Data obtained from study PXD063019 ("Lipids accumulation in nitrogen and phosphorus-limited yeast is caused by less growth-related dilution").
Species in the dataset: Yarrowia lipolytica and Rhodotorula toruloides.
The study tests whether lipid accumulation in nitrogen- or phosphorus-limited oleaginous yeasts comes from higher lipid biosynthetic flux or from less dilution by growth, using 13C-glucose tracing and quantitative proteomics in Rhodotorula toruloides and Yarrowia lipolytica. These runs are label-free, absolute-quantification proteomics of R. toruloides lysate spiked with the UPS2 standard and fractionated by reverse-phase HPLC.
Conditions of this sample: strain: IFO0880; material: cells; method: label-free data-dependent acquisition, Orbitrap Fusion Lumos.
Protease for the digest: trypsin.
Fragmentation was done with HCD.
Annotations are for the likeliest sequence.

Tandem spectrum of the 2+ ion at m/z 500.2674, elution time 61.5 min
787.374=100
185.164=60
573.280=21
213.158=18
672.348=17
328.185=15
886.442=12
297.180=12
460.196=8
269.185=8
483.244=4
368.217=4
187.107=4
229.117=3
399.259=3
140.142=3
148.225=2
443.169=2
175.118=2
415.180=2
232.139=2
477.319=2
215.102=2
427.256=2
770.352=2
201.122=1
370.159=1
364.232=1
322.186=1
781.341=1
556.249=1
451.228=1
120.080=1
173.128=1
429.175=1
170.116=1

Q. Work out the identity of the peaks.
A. y1 175.118, y2 232.139, y3 460.196, y4 573.280, y5 672.348, y6 787.374, y7 886.442, b2 213.158, b3 328.185, b4 427.256, y3-17 443.169, y4-17 556.249, y6-17 770.352, a2 185.164, a4 399.259, VD-28 internal 187.107, VD internal 215.102

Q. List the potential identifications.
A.
  LVDVLC[+125.0477]GR, 0.99

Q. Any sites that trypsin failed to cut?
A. No missed sites.

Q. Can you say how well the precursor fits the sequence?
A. Since the calculated m/z is 500.2682, the error works out to -1.7 ppm.